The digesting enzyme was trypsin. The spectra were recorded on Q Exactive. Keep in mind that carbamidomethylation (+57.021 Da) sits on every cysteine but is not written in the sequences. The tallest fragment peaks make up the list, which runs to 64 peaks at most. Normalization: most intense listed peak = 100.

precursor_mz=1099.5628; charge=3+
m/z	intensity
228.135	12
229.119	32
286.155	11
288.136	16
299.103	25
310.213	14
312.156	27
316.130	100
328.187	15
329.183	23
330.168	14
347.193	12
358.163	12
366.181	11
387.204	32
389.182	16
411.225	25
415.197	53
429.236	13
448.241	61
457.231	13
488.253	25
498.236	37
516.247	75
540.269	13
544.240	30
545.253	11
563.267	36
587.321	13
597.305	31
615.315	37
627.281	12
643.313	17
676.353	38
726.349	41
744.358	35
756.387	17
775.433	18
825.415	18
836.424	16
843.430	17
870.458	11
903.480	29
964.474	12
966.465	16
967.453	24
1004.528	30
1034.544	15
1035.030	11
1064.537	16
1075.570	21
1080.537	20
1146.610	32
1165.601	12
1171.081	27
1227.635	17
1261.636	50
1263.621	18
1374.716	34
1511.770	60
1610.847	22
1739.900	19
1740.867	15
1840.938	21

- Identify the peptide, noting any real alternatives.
  TVWEVEVLGTDGAVTEVHIDAATGAVIDTEAK, probability 99%

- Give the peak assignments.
  int GAV = 228.135, int EV = 229.119, int VW = 286.155, int WE-CO = 288.136, int WE = 316.130, int VEV = 328.187, y3-H2O = 329.183, y3-NH3 = 330.168, y3 = 347.193, int EVE = 358.163, int EVH = 366.181, b3 = 387.204, int VWE = 415.197, int VTEV = 429.236, y4 = 448.241, int EVEV = 457.231, a4 = 488.253, b4-H2O = 498.236, b4 = 516.247, int WEVE = 544.240, y5-H2O = 545.253, y5 = 563.267, a5 = 587.321, b5-H2O = 597.305, b5 = 615.315, y6 = 676.353, b6-H2O = 726.349, b6 = 744.358, y15²⁺ = 756.387, y7 = 775.433, b7-H2O = 825.415, b7 = 843.430, y17²⁺ = 870.458, y9 = 903.480, y10 = 1004.528, y21²⁺ = 1034.544, y11 = 1075.570, y12 = 1146.610, y24²⁺ = 1171.081, y25²⁺ = 1227.635, y13 = 1261.636, y14 = 1374.716, y15 = 1511.770, y16 = 1610.847, y17 = 1739.900, y18 = 1840.938

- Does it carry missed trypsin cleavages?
  There are none.

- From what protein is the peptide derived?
  PepSY domain-containing protein (NITMOv2_3764, A0A0K2GGR9), residues 72 to 103.